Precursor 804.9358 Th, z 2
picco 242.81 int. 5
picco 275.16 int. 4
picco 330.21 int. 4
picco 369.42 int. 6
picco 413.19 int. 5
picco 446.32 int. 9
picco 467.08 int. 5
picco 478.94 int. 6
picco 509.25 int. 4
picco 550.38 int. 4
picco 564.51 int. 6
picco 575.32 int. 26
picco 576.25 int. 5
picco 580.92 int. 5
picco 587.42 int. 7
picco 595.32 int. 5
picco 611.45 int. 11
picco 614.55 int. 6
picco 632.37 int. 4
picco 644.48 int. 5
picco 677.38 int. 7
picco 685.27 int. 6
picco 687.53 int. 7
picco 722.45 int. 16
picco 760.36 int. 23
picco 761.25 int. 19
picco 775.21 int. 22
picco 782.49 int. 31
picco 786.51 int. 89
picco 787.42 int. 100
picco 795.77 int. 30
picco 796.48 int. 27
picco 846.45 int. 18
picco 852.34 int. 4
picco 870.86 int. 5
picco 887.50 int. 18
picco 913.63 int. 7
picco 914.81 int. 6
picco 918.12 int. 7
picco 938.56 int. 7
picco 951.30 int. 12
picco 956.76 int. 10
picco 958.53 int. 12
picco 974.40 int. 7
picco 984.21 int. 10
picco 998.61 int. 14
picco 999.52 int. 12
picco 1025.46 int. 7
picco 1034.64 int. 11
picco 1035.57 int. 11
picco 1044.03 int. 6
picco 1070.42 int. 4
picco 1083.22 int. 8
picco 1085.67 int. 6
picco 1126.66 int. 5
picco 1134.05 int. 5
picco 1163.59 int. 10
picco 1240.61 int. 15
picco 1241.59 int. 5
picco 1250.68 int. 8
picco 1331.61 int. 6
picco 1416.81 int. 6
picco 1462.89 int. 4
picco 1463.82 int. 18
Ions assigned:
- precursor-H2O 2+, 795.77
- y5, 575.32
- b7, 887.50
- y6, 722.45
- y10, 1240.61
- y8, 998.61
- b5, 611.45
- b8, 1034.64
- b9, 1163.59
- y4, 446.32
- b10, 1250.68
- y11 2+, 677.38
- b11-H2O, 1331.61
- y10 13C, 1241.59
- y9, 1126.66
- y5 13C, 576.25
- b12, 1462.89
Peptide: [Formyl]-LNLNQYLFESVIK (confidence 0.85)
Formula: C75H117N17O22
Monoisotopic mass: 1607.8559 Da
Precursor error: +0.7 ppm
Intensity explained: 25%
Bond coverage: 9 of 12
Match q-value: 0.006
Residues whose order the peaks leave open: L1-N2, Y6-L7, V11-I12

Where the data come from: Sample from Arabidopsis thaliana. The enzyme used for digestion was trypsin. The mass spectrometer used for acquisition was LTQ Orbitrap Velos. Fragment tolerance: 0.5 m/z.